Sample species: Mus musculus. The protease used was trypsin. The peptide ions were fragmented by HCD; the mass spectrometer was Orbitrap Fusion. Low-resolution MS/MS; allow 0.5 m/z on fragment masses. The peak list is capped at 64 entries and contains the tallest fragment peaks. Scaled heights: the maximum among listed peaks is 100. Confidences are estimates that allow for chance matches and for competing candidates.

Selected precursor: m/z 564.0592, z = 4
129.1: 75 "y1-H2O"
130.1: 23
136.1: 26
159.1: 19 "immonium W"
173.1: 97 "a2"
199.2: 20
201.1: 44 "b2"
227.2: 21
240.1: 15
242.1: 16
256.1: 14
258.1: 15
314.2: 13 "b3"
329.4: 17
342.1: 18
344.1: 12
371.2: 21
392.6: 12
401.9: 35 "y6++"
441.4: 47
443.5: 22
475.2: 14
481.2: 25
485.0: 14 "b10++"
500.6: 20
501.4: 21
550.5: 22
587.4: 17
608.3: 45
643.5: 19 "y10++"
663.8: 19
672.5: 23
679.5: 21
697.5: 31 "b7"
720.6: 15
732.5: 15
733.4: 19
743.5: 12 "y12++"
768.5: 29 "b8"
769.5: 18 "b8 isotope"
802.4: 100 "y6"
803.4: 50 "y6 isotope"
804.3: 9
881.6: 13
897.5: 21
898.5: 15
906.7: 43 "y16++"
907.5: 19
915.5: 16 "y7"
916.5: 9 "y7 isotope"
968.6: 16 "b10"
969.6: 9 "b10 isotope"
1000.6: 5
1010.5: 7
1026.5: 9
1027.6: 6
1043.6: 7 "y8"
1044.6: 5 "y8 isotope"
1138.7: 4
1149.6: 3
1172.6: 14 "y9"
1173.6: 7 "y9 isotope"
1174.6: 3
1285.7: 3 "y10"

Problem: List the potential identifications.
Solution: SLLKPSAAEAIEQLPEDWKK
Posterior probability: 0.99